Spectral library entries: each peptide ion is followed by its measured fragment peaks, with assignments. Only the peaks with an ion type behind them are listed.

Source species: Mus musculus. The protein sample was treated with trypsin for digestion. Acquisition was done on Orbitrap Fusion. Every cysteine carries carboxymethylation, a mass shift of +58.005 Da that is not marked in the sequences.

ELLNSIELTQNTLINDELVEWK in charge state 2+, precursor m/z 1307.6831
mz[243.134]=50 "b2"
mz[333.194]=71 "y2"
mz[444.226]=76 "y3-H2O"
mz[462.238]=67 "y3"
mz[557.296]=91 "b5"
mz[561.311]=65 "y4"
mz[1032.501]=100 "y8"
mz[1145.597]=64 "y9"
mz[1258.677]=58 "y10"
mz[1359.713]=76 "y11"
mz[1473.756]=55 "y12"
mz[1702.853]=63 "y14"
Conf.: very strong

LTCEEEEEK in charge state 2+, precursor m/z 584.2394
mz[129.103]=20 "y1-H2O"
mz[130.087]=4 "y1-NH3"
mz[147.113]=11 "y1"
mz[187.145]=40 "a2"
mz[197.130]=11 "b2-H2O"
mz[215.140]=32 "b2"
mz[235.075]=6 "int(TC-CO)"
mz[258.148]=8 "y2-H2O"
mz[259.095]=6 "int(EE)"
mz[263.073]=11 "int(TC)"
mz[276.157]=9 "y2"
mz[388.139]=7 "int(EEE)"
mz[405.200]=8 "y3"
mz[663.290]=23 "y5"
mz[774.327]=9 "y6-H2O"
mz[792.332]=26 "y6"
mz[953.348]=100 "y7"
mz[1036.394]=6 "y8-H2O"
mz[1054.395]=44 "y8"
Conf.: very strong

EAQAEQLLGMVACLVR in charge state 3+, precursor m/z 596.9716
mz[175.119]=12 "y1"
mz[200.103]=7 "int(AQ)"
mz[311.137]=20 "b3-H2O"
mz[329.148]=21 "b3"
mz[382.175]=11 "b4-H2O"
mz[387.274]=6 "y3"
mz[442.230]=7 "int(AEQL)"
mz[511.221]=15 "b5-H2O"
mz[529.230]=9 "b5"
mz[548.289]=40 "y4"
mz[619.329]=85 "y5"
mz[639.278]=10 "b6-H2O"
mz[657.287]=23 "b6"
mz[718.397]=51 "y6"
mz[752.359]=11 "b7-H2O"
mz[770.374]=20 "b7"
mz[849.441]=18 "y7"
mz[906.461]=100 "y8"
mz[922.473]=9 "b9-H2O"
mz[940.477]=12 "b9"
mz[1019.545]=18 "y9"
Conf.: very strong

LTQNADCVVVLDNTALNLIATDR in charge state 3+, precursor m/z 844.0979
mz[175.121]=38 "y1"
mz[391.195]=31 "y3"
mz[462.233]=96 "y4"
mz[575.320]=91 "y5"
mz[802.444]=87 "y7"
mz[903.395]=62 "b8"
mz[915.535]=100 "y8"
mz[986.563]=99 "y9"
mz[1002.460]=60 "b9"
mz[1201.668]=49 "y11"
mz[1316.693]=60 "y12"
Conf.: very strong

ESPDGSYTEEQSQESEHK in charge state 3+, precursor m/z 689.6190
mz[189.088]=35 "a2"
mz[199.072]=37 "b2-H2O"
mz[213.088]=42 "int(PD)"
mz[217.082]=17 "b2"
mz[240.099]=13 "int(EQ-H2O)"
mz[258.110]=14 "int(EQ)"
mz[270.110]=21 "int(PDG)"
mz[284.173]=24 "y2"
mz[477.724]=14 "y8-H2O++"
mz[478.217]=19 "y8-NH3++"
mz[500.249]=28 "y4"
mz[520.205]=13 "int(PDGSY)"
mz[617.602]=59 "y16+++"
mz[617.933]=87 "y16+++ isotope"
mz[629.294]=38 "y5"
mz[666.295]=29 "y11++"
mz[740.329]=19 "y6-NH3"
mz[747.826]=31 "y12++"
mz[757.353]=22 "y6"
mz[819.852]=51 "y14++"
mz[844.385]=100 "y7"
mz[877.369]=52 "y15++"
mz[955.410]=24 "y8-NH3"
mz[972.444]=32 "y8"
mz[1083.468]=12 "y9-H2O"
mz[1101.489]=48 "y9"
mz[1230.531]=26 "y10"
mz[1331.569]=34 "y11"
Conf.: very strong